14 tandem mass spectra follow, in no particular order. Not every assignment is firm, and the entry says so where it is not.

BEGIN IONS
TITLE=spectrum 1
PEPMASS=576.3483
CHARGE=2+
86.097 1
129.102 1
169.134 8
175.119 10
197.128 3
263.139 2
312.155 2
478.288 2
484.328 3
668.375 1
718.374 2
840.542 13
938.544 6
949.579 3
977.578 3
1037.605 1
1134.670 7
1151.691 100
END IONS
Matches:
#1 PVDSLRPIVR (90%)
Precursor mass error: -0.2 ppm
Intensity explained: 93%
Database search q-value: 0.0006
Residues the ladder does not order: P1-V2, S4-R6, P7-V9
Ion assignments:
175.12 y1
484.33 y4
840.54 y7
478.29 y8++
197.13 b2
312.16 b3
668.38 b6
977.58 b9
938.54 y8-NH3
1037.61 y9-NH3
169.13 a2
949.58 a9
1151.69 p
86.10 immonium L/I

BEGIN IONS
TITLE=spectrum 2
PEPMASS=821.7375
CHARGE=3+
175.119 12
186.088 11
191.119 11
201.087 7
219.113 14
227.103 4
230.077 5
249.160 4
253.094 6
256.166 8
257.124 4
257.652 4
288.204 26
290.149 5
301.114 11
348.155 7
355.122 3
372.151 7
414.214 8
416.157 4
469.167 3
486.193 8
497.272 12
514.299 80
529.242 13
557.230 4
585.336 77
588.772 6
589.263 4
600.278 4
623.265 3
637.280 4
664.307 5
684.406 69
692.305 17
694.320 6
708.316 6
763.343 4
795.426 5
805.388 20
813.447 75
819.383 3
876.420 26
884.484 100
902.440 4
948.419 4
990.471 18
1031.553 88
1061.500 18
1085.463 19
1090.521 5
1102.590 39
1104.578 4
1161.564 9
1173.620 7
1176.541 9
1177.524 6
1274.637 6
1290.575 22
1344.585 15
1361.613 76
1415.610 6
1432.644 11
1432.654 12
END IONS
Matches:
#1 LYHDYLANADNAAFAEVAPELR (99%)
Precursor mass error: +1.6 ppm
Intensity explained: 88%
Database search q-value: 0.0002
Residues the ladder does not order: L1-H3, P19-E20
Ion assignments:
175.12 y1
288.20 y2
514.30 y4
257.65 y4++
585.34 y5
684.41 y6
813.45 y7
884.48 y8
1031.55 y9
1102.59 y10
1173.62 y11
414.21 b3
529.24 b4
692.31 b5
805.39 b6
876.42 b7
990.47 b8
1061.50 b9
1176.54 b10
588.77 b10++
1290.58 b11
1361.61 b12
1432.65 b13
497.27 y4-NH3
637.28 b11-NH3++
1344.59 b12-NH3
708.32 b13-NH3++
249.16 a2
664.31 a5
186.09 int(AN)
191.12 int(AF-CO)
201.09 int(AE)
219.11 int(AF)
227.10 int(PE)
230.08 int(DN)
253.09 int(HD)
257.12 int(ANA)
290.15 int(AAF)
301.11 int(NAD)
348.16 int(FAE)
372.15 int(ANAD)
416.16 int(YHD)

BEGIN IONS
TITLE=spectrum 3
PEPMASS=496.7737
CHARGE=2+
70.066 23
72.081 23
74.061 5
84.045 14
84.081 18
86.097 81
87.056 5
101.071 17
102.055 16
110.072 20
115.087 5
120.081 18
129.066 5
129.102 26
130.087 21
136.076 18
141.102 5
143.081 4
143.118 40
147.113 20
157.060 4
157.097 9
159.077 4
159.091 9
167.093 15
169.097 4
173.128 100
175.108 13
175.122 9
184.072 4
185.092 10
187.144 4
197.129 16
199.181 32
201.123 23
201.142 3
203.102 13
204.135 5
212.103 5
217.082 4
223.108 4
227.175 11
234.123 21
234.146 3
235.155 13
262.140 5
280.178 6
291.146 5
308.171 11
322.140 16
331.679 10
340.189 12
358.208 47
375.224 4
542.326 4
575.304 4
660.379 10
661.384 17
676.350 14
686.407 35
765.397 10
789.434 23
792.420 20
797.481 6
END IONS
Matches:
#1 TTLTAEIDK via the M+1 peak (85%)
Intensity explained: 29%
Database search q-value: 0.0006
Residues the ladder does not order: A5-E6
Ion assignments:
147.11 y1
262.14 y2
375.22 y3
575.30 y5
676.35 y6
789.43 y7
203.10 b2
129.10 y1-H2O
130.09 y1-NH3
185.09 b2-H2O
74.06 a1
175.11 a2
84.05 immonium E-H2O
84.08 immonium K-NH3
86.10 immonium L/I
102.06 immonium E

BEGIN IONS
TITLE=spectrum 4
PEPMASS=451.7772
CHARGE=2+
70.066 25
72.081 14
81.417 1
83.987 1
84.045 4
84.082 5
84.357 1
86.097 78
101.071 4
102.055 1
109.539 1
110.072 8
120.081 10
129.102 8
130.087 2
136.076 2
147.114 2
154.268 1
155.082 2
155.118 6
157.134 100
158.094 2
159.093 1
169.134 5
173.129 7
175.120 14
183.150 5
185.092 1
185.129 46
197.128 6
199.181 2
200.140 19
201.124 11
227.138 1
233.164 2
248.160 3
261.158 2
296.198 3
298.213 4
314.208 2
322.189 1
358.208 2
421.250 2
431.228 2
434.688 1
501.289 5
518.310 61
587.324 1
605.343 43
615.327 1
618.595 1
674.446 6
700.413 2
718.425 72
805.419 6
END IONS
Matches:
#1 AILSPVFR (99%)
Precursor mass error: +1.4 ppm
Intensity explained: 82%
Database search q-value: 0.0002
Residues the ladder does not order: A1-I2, P5-V6
Ion assignments:
175.12 y1
322.19 y2
518.31 y4
605.34 y5
718.43 y6
185.13 b2
298.21 b3
158.09 y1-NH3
700.41 y6-H2O
157.13 a2
169.13 int(PV-CO)
173.13 int(LS-CO)
185.09 int(SP)
197.13 int(PV)
201.12 int(LS)
296.20 int(ILS-H2O)
314.21 int(ILS)
431.23 int(SPVF)
70.07 immonium P
72.08 immonium V
86.10 immonium L/I
120.08 immonium F

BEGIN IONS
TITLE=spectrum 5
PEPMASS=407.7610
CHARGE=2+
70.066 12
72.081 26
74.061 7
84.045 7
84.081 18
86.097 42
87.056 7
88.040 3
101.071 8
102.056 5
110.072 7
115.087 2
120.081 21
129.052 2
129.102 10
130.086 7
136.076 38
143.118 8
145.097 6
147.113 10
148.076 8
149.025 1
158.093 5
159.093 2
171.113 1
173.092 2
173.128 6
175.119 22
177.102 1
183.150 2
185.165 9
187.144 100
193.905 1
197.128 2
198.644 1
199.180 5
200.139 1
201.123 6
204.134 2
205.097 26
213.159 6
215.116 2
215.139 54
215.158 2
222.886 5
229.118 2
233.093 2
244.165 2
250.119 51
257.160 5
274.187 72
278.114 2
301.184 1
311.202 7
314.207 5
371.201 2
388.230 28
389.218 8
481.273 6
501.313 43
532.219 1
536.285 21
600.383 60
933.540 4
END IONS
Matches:
#1 TLVLGGVR (98%)
Precursor mass error: +0.3 ppm
Intensity explained: 59%
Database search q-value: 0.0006
Residues the ladder does not order: T1-L2
Ion assignments:
175.12 y1
274.19 y2
388.23 y4
501.31 y5
600.38 y6
215.14 b2
314.21 b3
158.09 y1-NH3
257.16 y2-NH3
371.20 y4-NH3
197.13 b2-H2O
74.06 a1
187.14 a2
143.12 int(LG-CO)
171.11 int(LG)
185.17 int(LV-CO)
213.16 int(LV)
72.08 immonium V
86.10 immonium L/I

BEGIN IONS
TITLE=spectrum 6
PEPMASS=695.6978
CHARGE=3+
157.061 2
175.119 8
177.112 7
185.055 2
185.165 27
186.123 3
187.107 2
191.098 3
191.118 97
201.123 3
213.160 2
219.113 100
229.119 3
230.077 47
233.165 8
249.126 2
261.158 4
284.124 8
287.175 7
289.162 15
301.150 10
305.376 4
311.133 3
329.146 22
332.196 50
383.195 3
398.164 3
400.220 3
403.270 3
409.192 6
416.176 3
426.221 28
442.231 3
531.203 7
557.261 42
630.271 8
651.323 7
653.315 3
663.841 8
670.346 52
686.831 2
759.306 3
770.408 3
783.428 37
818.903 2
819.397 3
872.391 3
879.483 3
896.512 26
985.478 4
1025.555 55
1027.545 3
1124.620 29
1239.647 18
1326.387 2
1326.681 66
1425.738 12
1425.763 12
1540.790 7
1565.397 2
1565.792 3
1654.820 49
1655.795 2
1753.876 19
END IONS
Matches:
#1 AFLVN[+0.9840]NVSDVELLLMHNR (65%)
#2 AFLVNN[+0.9840]VSDVELLLMHNR (30%)
The doubt is over which residue is modified.
Ion assignments, taking the likeliest candidate:
175.12 y1
289.16 y2
426.22 y3
557.26 y4
670.35 y5
783.43 y6
896.51 y7
1025.56 y8
1124.62 y9
1239.65 y10
1326.68 y11
663.84 y11++
1425.76 y12
770.41 y13++
1654.82 y14
1753.88 y15
219.11 b2
332.20 b3
409.19 y3-NH3
653.32 y5-NH3
879.48 y7-NH3
818.90 y14-H2O++
819.40 y14-NH3++
191.12 a2
185.17 int(LV-CO)
187.11 int(VS)
201.12 int(VE-CO)
213.16 int(LV)
229.12 int(VE)
230.08 int(N[+0.9840]N)
233.17 int(FL-CO)
261.16 int(FL)
301.15 int(NVS)
329.15 int(VN[+0.9840]N)
416.18 int(N[+0.9840]NVS)
442.23 int(LVN[+0.9840]N)

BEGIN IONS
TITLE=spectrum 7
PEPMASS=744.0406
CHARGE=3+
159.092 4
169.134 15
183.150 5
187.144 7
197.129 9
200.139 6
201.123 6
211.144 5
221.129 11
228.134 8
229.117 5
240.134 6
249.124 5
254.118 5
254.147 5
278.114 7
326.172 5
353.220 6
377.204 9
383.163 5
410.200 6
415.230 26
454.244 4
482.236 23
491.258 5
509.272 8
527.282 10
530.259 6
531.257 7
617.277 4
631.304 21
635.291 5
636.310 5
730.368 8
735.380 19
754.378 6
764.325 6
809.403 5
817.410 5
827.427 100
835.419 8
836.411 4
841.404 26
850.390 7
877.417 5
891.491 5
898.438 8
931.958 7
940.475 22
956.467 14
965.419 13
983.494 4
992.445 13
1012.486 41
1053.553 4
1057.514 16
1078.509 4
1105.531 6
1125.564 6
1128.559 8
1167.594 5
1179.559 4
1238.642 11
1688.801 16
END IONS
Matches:
#1 ASSHVPGVYNILDLEEEKTE (90%)
Precursor mass error: +8.9 ppm
Intensity explained: 28%
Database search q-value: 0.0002
Residues the ladder does not order: A1-H4, P6-G7, K18-E20
Ion assignments:
377.20 y3
635.29 y5
764.33 y6
877.42 y7
992.45 y8
1105.53 y9
383.16 b4
482.24 b5
636.31 b7
735.38 b8
898.44 b9
1012.49 b10
1125.56 b11
1238.64 b12
617.28 y5-H2O
817.41 y14-H2O++
454.24 a5
353.22 int(VPGV)
531.26 int(PGVYN)

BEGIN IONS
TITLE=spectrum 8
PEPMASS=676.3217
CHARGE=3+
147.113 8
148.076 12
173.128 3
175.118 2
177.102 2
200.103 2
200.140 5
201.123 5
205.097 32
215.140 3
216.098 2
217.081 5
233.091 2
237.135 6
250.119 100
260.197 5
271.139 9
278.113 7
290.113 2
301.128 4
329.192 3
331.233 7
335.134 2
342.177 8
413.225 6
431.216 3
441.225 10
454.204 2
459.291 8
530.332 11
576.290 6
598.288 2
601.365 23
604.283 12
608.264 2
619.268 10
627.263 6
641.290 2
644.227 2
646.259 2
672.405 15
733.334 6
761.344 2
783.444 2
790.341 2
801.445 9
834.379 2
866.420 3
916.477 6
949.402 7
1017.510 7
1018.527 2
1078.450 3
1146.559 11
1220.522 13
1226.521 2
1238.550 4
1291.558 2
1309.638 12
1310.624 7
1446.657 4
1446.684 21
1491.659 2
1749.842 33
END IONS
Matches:
#1 [+57.0215]-GYGFVHYETDEAAAQAIK (70%)
Ion assignments:
147.11 y1
260.20 y2
331.23 y3
459.29 y4
530.33 y5
601.37 y6
672.41 y7
801.45 y8
916.48 y9
1017.51 y10
1146.56 y11
1309.64 y12
1446.68 y13
1749.84 y16
278.11 b2
335.13 b3
1226.52 b10
783.44 y8-H2O
866.42 y16-H2O++
250.12 a2
177.10 int(GF-CO)
200.10 int(AQ)
205.10 int(GF)
217.08 int(TD)
237.14 int(VH)
271.14 int(AAQ)
301.13 int(HY)
342.18 int(AAAQ)
441.23 int(GFVH)

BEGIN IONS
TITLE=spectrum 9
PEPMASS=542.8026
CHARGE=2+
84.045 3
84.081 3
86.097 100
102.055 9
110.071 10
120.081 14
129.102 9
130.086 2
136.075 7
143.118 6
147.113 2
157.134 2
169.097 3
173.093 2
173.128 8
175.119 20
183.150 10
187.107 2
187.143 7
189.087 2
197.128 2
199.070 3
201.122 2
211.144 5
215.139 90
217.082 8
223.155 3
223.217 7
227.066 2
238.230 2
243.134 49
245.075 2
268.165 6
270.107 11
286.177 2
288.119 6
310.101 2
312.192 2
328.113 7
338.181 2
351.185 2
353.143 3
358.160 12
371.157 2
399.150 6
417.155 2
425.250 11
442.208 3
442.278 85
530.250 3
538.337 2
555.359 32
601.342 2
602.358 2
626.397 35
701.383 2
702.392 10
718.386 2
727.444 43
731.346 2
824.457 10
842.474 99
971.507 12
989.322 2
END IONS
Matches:
#1 LEDTALPAVR (99%)
Precursor mass error: -1.6 ppm
Intensity explained: 83%
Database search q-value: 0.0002
Residues the ladder does not order: P7-V9
Ion assignments:
175.12 y1
442.28 y4
555.36 y5
626.40 y6
727.44 y7
842.47 y8
971.51 y9
243.13 b2
358.16 b3
530.25 b5
425.25 y4-NH3
538.34 y5-NH3
824.46 y8-H2O
215.14 a2
169.10 int(PA)
173.09 int(TA)
183.15 int(LP-CO)
189.09 int(DT-CO)
199.07 int(DT-H2O)
211.14 int(LP)
217.08 int(DT)
227.07 int(ED-H2O)
245.08 int(ED)
268.17 int(PAV)
270.11 int(DTA-H2O)
286.18 int(TAL)
288.12 int(DTA)
84.05 immonium E-H2O
86.10 immonium L/I
102.06 immonium E

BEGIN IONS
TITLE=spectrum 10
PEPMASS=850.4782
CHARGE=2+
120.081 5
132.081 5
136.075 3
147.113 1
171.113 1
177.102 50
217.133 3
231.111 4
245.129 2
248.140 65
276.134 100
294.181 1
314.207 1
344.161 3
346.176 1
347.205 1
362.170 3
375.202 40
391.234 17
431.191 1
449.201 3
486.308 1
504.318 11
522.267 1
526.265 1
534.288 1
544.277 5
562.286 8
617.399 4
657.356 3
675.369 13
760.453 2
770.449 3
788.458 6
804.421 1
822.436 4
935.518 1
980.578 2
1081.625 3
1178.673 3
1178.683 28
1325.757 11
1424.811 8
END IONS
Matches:
#1 [+57.0215]-FAVFPTYSLILPFK (75%)
Ion assignments:
147.11 y1
294.18 y2
391.23 y3
504.32 y4
617.40 y5
980.58 y8
1081.63 y9
1178.68 y10
1325.76 y11
1424.81 y12
276.13 b2
375.20 b3
522.27 b4
486.31 y4-H2O
177.10 a1
248.14 a2
347.21 a3
171.11 int(AV)
217.13 int(FP-CO)
245.13 int(FP)
314.21 int(SLI)
344.16 int(PTY-H2O)
346.18 int(FPT)
362.17 int(PTY)
449.20 int(PTYS)
562.29 int(PTYSL)
675.37 int(PTYSLI)
120.08 immonium F
136.08 immonium Y

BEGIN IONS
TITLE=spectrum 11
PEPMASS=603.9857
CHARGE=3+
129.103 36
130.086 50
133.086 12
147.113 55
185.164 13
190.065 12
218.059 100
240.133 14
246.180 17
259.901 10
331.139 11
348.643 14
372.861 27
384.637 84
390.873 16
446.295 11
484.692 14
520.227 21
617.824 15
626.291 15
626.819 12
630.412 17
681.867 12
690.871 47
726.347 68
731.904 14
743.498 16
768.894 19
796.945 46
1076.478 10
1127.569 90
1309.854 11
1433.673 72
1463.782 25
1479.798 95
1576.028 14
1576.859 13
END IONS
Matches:
#1 GC[+57.0215]IVGQDLSVLALSIVK + a calcium ion in place of two protons (+37.947 Da) (site open) (90%)
Ion assignments:
147.11 y1
246.18 y2
446.30 y4
630.41 y6
743.50 y7
690.87 y13++
1479.80 y14
796.95 y15++
218.06 b2
331.14 b3
129.10 y1-H2O
130.09 y1-NH3
681.87 y13-H2O++
1433.67 b14-H2O
190.07 a2

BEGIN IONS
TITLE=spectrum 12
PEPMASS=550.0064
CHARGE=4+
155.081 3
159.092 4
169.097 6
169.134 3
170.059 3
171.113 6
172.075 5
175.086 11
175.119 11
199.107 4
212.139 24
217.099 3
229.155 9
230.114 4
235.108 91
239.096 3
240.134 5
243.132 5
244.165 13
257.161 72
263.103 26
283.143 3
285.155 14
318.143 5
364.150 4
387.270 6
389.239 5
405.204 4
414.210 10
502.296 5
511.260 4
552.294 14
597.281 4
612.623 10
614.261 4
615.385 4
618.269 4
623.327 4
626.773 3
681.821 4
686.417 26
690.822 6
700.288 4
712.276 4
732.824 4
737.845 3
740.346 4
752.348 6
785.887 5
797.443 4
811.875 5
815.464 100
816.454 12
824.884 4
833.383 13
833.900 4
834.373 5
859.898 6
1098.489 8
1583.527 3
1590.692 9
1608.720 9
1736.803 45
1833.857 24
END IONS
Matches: not identified

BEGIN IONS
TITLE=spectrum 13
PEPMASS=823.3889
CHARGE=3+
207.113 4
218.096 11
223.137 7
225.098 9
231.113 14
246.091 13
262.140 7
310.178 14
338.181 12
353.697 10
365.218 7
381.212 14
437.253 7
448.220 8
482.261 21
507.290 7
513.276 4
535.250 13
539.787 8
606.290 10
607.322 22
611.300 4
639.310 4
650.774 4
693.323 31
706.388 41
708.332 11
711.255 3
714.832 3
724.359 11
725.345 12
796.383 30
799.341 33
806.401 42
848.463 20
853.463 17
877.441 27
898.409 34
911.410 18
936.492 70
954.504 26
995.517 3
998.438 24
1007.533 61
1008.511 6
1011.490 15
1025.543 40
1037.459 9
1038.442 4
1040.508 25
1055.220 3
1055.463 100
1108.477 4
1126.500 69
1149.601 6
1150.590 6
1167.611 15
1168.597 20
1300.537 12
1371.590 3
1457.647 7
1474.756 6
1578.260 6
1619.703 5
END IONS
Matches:
#1 SHIVSDC[+57.0215]VISSDGAYALSASWDK (90%)
Precursor mass error: +5.0 ppm
Intensity explained: 26%
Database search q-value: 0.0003
Residues the ladder does not order: S1-H2, S5-D6, S10-A14, D22-K23
Ion assignments:
262.14 y2
448.22 y3
535.25 y4
606.29 y5
693.32 y6
806.40 y7
877.44 y8
1040.51 y9
1457.65 y14
225.10 b2
338.18 b3
437.25 b4
639.31 b6
799.34 b7
898.41 b8
1011.49 b9
714.83 b14++

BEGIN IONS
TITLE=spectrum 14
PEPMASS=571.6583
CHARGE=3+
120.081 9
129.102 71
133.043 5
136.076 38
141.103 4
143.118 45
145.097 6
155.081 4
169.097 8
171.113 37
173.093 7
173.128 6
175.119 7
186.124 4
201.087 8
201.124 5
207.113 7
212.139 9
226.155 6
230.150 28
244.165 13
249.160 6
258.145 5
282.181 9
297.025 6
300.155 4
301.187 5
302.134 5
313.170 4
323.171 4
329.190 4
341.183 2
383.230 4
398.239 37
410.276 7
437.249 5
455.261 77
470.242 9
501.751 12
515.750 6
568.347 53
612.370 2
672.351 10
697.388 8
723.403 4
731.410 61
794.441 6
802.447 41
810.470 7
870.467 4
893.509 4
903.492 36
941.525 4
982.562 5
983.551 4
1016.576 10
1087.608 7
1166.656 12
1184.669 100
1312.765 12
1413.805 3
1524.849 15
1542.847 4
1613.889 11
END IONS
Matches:
#1 VAETKPALTAYLGPGPK (99%)
Precursor mass error: +1.3 ppm
Intensity explained: 85%
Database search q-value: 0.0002
Residues the ladder does not order: P16-K17
Ion assignments:
244.17 y2
301.19 y3
398.24 y4
455.26 y5
568.35 y6
731.41 y7
802.45 y8
903.49 y9
1016.58 y10
1087.61 y11
1184.67 y12
1312.77 y13
1413.81 y14
1542.85 y15
1613.89 y16
171.11 b2
300.16 b3
697.39 b7
810.47 b8
982.56 b10
129.10 y1-H2O
226.16 y2-H2O
1166.66 y12-H2O
1524.85 y15-H2O
893.51 b9-H2O
143.12 a2
141.10 int(PA-CO)
145.10 int(TA-CO)
155.08 int(GP)
169.10 int(PA)
173.09 int(TA)
201.09 int(AE)
212.14 int(TK-H2O)
230.15 int(TK)
282.18 int(PAL)
302.13 int(AET)
383.23 int(PALT)
410.28 int(KPAL)
136.08 immonium Y

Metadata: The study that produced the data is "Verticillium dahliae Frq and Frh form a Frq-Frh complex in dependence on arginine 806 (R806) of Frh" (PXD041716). Sample organism: Verticillium dahliae JR2. The protein sample was treated with trypsin for digestion. Analysis was carried out on Q Exactive HF. The software merged each recognised isotope cluster into one peak at charge 1.